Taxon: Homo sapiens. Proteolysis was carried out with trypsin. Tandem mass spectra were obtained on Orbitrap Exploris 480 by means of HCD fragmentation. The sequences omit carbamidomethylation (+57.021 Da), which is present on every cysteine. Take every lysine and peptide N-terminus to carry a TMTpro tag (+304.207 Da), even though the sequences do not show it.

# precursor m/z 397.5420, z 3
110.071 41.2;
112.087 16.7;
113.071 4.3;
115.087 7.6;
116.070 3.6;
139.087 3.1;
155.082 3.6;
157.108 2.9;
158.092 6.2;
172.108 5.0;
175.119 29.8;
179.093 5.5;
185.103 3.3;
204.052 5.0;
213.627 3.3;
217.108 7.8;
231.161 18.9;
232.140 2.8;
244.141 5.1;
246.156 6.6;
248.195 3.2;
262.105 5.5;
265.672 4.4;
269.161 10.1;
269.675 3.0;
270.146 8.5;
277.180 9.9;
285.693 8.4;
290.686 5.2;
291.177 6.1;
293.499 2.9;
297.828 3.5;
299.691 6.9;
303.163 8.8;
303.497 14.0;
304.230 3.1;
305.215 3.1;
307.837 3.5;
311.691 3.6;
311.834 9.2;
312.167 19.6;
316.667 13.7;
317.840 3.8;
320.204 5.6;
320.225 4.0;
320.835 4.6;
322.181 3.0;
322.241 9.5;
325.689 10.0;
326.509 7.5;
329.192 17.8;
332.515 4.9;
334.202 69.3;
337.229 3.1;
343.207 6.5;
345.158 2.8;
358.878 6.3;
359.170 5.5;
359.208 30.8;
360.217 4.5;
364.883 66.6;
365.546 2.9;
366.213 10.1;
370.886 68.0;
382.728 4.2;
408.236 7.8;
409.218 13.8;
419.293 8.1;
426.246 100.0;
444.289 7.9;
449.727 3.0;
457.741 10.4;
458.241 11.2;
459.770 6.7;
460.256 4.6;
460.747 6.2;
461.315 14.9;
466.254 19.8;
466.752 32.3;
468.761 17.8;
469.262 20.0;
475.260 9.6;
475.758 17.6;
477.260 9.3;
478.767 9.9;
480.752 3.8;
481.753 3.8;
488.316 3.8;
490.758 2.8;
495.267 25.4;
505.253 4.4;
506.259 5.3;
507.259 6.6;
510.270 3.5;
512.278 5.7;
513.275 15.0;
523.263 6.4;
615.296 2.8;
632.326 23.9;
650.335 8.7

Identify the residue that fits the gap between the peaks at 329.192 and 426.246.
A residue mass of 97.053, that of proline (P), matches the observed gap of 97.054.

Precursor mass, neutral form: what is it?
1189.604 Da, calculated as (m/z − 1.00728) × 3.

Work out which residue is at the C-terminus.
Arginine (R).

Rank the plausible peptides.
1. RHS[+79.9663]PPGR	99%

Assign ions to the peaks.
175.119 y(1), 232.140 y(2), 329.192 y(3), 426.246 y(4), 213.627 y(4)^2, 461.315 b(1), 231.161 b(1)^2, 299.691 b(2)^2, 157.108 y(1)-H2O, 158.092 y(1)-NH3, 312.167 y(3)-NH3, 408.236 y(4)-H2O, 409.218 y(4)-NH3, 495.267 y(5)-H3PO4, 632.326 y(6)-H3PO4, 316.667 y(6)-H3PO4^2, 290.686 b(2)-H2O^2, 291.177 b(2)-NH3^2, 334.202 b(3)-H3PO4^2, 382.728 b(4)-H3PO4^2, 364.883 p-H3PO4^3, 155.082 int(PG), 110.071 imm H, 112.087 imm R-NH3, 305.215 cleaved tag

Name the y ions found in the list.
y1, y2, y3 and y4.

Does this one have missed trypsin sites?
1, C-terminal to R1.

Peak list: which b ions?
b1 and b2.

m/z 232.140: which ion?
Ion y(2) is the peak at m/z 232.140: the last 2 residues (GR), charge 1+.